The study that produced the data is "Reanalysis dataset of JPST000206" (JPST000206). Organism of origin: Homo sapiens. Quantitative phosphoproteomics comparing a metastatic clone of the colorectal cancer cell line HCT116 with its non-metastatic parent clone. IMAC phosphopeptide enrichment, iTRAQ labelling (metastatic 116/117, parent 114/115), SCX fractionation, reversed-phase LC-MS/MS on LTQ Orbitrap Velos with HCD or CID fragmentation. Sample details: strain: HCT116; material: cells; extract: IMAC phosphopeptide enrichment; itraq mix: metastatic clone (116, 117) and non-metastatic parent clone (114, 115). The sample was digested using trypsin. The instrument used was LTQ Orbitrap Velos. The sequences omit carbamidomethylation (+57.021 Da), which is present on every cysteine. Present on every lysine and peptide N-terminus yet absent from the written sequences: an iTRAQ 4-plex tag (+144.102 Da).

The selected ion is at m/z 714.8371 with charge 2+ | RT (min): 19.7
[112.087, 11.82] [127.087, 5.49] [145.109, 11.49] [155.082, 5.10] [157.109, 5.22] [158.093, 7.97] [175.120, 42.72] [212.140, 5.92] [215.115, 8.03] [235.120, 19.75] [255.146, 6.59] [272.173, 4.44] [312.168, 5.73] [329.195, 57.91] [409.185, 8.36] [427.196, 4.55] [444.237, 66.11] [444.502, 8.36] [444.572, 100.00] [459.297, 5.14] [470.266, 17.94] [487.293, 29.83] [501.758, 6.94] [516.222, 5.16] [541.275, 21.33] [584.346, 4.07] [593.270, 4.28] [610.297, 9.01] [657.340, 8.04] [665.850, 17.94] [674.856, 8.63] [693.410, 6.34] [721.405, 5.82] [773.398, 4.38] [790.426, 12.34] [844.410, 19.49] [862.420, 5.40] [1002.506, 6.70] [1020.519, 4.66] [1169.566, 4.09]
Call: WRPHS(ph)PDGPR
Assignment confidence: 0.99
Formula: C57[13C]3H90N20[15N]O18P; Calculated mass: 1427.6581 Da; Mass error: +1.1 ppm; Cleavages seen: 7 of 9; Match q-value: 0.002; Organism: Homo sapiens; Precursor neutral mass: 1427.660 Da; Order not shown by the fragments: W1-R2, P6-D7
Fragment annotation: 329.20 (y3), 175.12 (y1), 487.29 (b2), 541.28 (y5), 235.12 (internal-PH), 844.41 (y8-H3PO4), 470.27 (b2-NH3), 665.85 (parent-H3PO4^2), 790.43 (b5-H3PO4), 112.09 (imm R-NH3), 145.11 (tag ion), 610.30 (y6-H3PO4), 158.09 (y1-NH3), 501.76 (b7-H3PO4^2), 1002.51 (b7-H3PO4), 255.15 (y2-NH3), 693.41 (a4), 721.41 (b4), 312.17 (y3-NH3), 127.09 (internal-GP-CO), 157.11 (y1-H2O), 459.30 (a2), 155.08 (internal-GP), 427.20 (y4-NH3), 272.17 (y2), 584.35 (b3)